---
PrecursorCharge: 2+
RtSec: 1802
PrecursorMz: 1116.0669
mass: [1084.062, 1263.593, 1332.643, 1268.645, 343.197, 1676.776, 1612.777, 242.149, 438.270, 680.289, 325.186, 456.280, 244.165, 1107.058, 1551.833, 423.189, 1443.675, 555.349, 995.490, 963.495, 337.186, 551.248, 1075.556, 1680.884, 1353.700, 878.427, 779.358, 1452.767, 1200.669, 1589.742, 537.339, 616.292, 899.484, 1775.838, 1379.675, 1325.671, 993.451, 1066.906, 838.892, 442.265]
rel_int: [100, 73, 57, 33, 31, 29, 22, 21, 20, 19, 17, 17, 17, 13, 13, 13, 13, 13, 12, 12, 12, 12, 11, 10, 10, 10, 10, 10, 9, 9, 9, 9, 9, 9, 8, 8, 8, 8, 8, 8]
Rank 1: LQTLVSEQPNKDVVEQM[Oxidation]EK
Confidence: 0.99
Modifications: oxidation on M17 | Calculated mass: 2230.1151 Da | Backbone bonds with an ion: 12 of 18 | Protein match: Kinectin (KTN1, Q86UP2) | Precursor neutral mass: 2230.119 Da
Matched peaks: 423.189 -> y3; 551.248 -> y4; 680.289 -> y5; 779.358 -> y6; 878.427 -> y7; 993.451 -> y8; 1332.643 -> y11; 1589.742 -> y13; 1676.776 -> y14; 838.892 -> y14^2; 1775.838 -> y15; 995.490 -> y17^2; 242.149 -> b2; 343.197 -> b3; 456.280 -> b4; 555.349 -> b5; 899.484 -> b8; 1353.700 -> b12; 1452.767 -> b13; 1551.833 -> b14; 1680.884 -> b15; 616.292 -> y5-CH4SO; 1268.645 -> y11-CH4SO; 1443.675 -> y12-NH3; 1612.777 -> y14-CH4SO; 963.495 -> y17-CH4SO^2; 325.186 -> b3-H2O; 438.270 -> b4-H2O; 537.339 -> b5-H2O; 1084.062 -> precursor-CH4SO^2; 1107.058 -> precursor-H2O^2; 442.265 -> internal-QTLV

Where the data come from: The biological material was derived from Homo sapiens. The digestion used trypsin. Setup: Q Exactive, HCD.